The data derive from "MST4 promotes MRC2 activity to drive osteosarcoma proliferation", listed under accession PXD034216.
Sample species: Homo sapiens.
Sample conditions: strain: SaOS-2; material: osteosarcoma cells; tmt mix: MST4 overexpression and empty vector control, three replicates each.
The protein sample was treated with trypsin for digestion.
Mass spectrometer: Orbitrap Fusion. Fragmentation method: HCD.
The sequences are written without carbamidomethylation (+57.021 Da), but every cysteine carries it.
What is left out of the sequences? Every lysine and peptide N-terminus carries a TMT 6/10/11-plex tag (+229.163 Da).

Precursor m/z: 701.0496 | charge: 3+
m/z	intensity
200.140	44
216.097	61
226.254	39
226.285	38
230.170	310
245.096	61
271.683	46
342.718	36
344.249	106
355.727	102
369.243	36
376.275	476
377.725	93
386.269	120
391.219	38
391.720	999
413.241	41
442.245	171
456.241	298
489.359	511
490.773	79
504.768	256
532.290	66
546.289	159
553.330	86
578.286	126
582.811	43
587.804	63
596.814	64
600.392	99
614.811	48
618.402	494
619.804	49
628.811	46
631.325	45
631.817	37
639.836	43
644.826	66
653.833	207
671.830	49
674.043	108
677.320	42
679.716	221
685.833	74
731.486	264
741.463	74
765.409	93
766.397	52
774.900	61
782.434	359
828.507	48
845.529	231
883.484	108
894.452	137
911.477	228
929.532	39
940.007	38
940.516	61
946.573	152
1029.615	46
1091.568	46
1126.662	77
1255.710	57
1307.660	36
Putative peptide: RPSPDEPM(+15.99)TNLELK
Posterior probability: 99%
Mods: oxidation on M8
Chemical formula: C85[13C]8H155N21[15N]2O29S
Calculated mass: 2100.1291 Da
Mass error: -1.0 ppm
Explained intensity: 74%
Protein match: Cysteine and histidine-rich domain-containing protein 1 (CHORDC1, Q9UHD1)
Position in protein: 108-121
Species: Homo sapiens
Precursor neutral mass: 2100.127 Da
Order not shown by the fragments: P2-S3, P4-D5
Peak assignments:
b5++ 391.720
y2+ 489.359
y3+ 618.402
y1+ 376.275
b5+ 782.434
intact tag 230.170
b6++ 456.241
y4+ 731.486
b7++ 504.768
y5+ 845.529
b6+ 911.477
precursor-CH4SO+++ 679.716
y6+ 946.573
b6-NH3+ 894.452
b8++ 578.286
b1+ 386.269
a6+ 883.484
y3-H2O+ 600.392
b5-NH3+ 765.409
b3-NH3+ 553.330
y8-CH4SO+ 1126.662
b10++ 685.833
int. TN 216.097
int. PM(+15.99) 245.096
y9-CH4SO+ 1255.710
y11++ 766.397
b9-H2O++ 619.804
y5-NH3+ 828.507
y7-CH4SO+ 1029.615
b9++ 628.811
b8-CH4SO+ 1091.568
b10-NH3++ 677.320